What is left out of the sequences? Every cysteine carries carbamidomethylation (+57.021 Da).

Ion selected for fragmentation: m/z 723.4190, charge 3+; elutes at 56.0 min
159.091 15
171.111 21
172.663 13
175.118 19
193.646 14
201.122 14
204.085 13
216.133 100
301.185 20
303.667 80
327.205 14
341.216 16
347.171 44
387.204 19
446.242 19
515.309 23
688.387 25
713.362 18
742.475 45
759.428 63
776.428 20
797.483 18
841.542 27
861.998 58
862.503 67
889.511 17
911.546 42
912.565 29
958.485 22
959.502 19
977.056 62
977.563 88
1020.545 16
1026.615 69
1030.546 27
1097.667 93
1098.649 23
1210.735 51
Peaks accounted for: {"y3 +GPK": 301.185, "y5 +TL": 515.309, "y7 +KV": 742.475, "y8 +V": 841.542, "y9 +A": 912.565, "y10 +N": 1026.615, "y11 +A": 1097.667, "y12 +L": 1210.735, "y16^2": 797.483, "y17^2 +E": 861.998, "y18^2 +V": 911.546, "y19^2 +M": 977.056, "b2 +SK": 216.133, "b3 +M": 347.171, "b4 +V": 446.242, "b9": 958.485, "b7-18": 713.362, "int AV": 171.111, "int VT": 201.122, "int NIL": 341.216, "y17^2 isotope": 862.503, "y19^2 isotope": 977.563}
Top candidate: SKMVEGVNILANAVKVTLGPK
Estimated probability: 0.99
Molecular formula: C96H170N26O28S; Matched intensity: 70%; Bond coverage: 12 of 20; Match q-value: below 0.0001; Order taken from the database: S1-K2, G6-I9, K15-V16, T17-L18, G19-K21

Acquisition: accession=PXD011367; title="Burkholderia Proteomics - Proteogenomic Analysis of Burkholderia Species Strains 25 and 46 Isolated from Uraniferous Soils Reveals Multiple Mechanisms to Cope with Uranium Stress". Organism of origin: Burkholderia sp. H5.7(2011). Protein cleavage by trypsin. Data acquired on Q Exactive.